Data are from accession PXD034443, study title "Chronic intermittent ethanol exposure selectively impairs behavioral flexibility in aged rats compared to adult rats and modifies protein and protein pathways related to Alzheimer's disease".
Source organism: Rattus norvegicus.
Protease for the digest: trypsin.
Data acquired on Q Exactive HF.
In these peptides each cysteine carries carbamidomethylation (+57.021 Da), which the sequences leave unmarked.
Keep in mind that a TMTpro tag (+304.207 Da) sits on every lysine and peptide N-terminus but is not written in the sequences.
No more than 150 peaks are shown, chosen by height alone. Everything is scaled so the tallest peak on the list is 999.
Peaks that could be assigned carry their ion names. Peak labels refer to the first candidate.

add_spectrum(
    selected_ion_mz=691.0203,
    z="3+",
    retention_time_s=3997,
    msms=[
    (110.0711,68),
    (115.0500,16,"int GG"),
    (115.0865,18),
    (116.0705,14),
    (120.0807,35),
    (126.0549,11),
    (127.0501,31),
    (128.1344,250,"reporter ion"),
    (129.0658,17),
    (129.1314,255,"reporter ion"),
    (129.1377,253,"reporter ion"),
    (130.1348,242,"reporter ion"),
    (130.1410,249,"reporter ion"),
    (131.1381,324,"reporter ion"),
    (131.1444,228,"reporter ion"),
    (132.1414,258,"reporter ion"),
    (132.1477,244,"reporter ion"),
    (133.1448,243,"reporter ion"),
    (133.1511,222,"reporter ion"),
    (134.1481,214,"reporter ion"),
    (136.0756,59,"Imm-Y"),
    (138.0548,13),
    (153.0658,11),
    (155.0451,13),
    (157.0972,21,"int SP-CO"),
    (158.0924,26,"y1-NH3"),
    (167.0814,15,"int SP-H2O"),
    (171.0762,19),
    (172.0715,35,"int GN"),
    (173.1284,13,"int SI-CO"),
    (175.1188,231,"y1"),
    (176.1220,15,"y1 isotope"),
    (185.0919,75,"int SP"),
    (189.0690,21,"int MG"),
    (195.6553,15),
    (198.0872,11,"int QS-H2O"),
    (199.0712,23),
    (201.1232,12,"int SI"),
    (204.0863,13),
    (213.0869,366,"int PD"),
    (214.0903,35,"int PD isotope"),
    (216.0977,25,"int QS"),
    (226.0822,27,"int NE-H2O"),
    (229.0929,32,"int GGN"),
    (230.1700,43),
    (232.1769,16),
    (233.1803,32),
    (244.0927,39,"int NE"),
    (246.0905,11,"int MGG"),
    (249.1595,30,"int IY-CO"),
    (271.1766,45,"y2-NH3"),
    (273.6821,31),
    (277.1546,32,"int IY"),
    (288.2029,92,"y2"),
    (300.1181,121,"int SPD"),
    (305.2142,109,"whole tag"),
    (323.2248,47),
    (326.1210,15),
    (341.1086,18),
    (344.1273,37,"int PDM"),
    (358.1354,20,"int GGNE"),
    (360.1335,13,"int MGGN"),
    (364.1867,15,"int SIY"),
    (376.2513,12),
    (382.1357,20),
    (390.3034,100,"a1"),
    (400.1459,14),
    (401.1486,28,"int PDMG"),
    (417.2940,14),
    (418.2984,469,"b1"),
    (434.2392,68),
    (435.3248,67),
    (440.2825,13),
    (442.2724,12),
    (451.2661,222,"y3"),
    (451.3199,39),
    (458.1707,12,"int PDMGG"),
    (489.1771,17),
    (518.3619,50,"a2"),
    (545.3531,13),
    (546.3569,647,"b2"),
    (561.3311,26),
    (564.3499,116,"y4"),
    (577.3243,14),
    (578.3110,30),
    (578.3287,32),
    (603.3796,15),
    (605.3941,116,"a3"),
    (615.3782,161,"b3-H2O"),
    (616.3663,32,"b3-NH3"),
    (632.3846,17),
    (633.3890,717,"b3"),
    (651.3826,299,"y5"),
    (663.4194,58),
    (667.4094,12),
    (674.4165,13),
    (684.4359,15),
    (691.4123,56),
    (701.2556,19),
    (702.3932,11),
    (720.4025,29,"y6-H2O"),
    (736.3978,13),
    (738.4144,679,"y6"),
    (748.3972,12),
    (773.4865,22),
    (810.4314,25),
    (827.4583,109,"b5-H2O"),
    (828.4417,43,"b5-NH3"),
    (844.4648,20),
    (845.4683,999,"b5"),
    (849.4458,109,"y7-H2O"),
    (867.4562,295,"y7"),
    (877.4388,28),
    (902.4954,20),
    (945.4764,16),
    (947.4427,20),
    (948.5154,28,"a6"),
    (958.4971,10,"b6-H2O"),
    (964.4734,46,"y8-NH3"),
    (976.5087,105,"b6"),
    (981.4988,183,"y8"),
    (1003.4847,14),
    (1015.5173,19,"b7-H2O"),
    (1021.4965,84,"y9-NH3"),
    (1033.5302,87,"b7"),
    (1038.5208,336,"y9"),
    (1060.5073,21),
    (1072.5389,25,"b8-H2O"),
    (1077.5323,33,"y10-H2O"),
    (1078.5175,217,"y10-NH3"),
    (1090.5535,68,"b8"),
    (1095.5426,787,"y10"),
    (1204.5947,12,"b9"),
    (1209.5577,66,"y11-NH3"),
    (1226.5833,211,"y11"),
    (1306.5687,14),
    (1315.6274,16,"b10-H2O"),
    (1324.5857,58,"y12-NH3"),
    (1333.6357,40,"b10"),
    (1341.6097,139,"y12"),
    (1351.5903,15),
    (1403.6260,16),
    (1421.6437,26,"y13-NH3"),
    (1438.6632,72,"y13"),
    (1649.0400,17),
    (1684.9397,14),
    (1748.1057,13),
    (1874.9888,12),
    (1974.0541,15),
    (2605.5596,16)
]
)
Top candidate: LQSPDMGGNESSIYLR, 0.99
Elemental formula: C82[13C]7H144N22[15N]2O30S | Monoisotopic mass: 2070.0376 Da | Share of listed intensity explained: 90% | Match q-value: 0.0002 | Order not shown by the fragments: none